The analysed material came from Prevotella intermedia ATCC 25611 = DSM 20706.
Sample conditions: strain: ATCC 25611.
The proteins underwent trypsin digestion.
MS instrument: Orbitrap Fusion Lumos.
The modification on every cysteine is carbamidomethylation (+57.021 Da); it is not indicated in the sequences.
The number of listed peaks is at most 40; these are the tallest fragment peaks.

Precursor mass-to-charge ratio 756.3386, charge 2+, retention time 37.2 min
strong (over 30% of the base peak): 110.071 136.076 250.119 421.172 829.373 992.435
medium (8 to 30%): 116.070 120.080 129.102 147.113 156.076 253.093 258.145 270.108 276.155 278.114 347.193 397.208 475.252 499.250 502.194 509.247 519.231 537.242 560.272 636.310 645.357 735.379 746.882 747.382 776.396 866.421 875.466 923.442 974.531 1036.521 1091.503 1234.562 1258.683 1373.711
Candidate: NYEIYPGDYSYK (99%)
Calculated mass: 1510.6616 Da
Backbone bonds with an ion: 6 of 11
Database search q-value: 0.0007
Taxon: Prevotella intermedia
Measured neutral mass: 1510.663 Da
Assignments: 129.102 (y1-H2O), 136.076 (immonium Y), 147.113 (y1), 250.119 (a2), 270.108 (int PGD), 278.114 (b2), 397.208 (y3), 560.272 (y4), 829.373 (y7), 992.435 (y8), 1234.562 (y10)